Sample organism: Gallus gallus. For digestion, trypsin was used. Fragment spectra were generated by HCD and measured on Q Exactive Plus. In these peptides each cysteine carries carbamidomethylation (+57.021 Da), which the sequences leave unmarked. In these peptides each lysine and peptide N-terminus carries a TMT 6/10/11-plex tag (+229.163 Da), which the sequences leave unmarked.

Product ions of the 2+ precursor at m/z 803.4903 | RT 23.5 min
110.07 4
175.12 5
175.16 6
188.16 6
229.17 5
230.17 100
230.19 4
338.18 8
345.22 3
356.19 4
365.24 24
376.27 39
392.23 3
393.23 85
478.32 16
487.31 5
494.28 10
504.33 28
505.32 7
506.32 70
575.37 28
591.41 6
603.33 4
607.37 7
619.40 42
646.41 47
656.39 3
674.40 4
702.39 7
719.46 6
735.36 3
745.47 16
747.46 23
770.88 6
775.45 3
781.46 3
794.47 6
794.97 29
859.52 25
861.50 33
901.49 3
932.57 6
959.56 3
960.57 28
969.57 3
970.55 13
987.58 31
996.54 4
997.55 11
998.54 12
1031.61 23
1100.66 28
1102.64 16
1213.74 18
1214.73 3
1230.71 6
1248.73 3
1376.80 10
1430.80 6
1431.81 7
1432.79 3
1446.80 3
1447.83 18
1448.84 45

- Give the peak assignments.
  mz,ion
376.27,y1
504.33,y2
575.37,y3
646.41,y4
745.47,y5
859.52,y6
987.58,y7
1100.66,y8
1213.74,y9
393.23,b1
506.32,b2
619.40,b3
747.46,b4
861.50,b5
960.57,b6
1031.61,b7
1102.64,b8
1230.71,b9
487.31,y2-17
970.55,y7-17
365.24,a1
478.32,a2
591.41,a3
719.46,a4
932.57,a6
794.97,parent-17^2
356.19,IQN internal
230.17,tag ion

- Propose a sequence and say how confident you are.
  YIIQNVAAQK (very strong)